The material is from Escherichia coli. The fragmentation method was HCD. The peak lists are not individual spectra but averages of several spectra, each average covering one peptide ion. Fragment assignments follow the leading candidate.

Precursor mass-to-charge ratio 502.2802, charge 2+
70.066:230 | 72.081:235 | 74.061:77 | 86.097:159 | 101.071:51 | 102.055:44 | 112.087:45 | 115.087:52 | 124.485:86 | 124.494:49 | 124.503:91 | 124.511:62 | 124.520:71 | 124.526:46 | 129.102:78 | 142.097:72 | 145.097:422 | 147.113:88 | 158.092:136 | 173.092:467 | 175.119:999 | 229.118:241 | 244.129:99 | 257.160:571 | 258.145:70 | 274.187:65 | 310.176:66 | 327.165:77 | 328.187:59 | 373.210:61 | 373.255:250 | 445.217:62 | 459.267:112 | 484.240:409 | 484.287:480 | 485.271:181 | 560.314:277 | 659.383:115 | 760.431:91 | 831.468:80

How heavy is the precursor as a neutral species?
Evaluating 2 × (m/z − 1.00728) gives 1002.546 Da.

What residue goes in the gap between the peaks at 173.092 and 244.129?
The residue mass of alanine (A) is 71.037, which matches the gap of 71.037.

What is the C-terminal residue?
R, that is, arginine.

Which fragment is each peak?
immonium V (72.081) | a1 (74.061) | immonium L/I (86.097) | immonium R-NH3 (112.087) | a2 (145.097) | y1-NH3 (158.092) | b2 (173.092) | y1 (175.119) | b3 (244.129) | int. VTG (258.145) | b4-H2O (327.165) | int. ATVT (373.210) | y4 (459.267) | y5 (560.314) | y6 (659.383) | y7 (760.431) | y8 (831.468)

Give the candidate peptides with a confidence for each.
TAATVTGINR
Chance of being right: 99%
Lower-ranked matches: none in contention

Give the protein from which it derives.
Antigen 43 (flu, P39180), residues 318 to 327.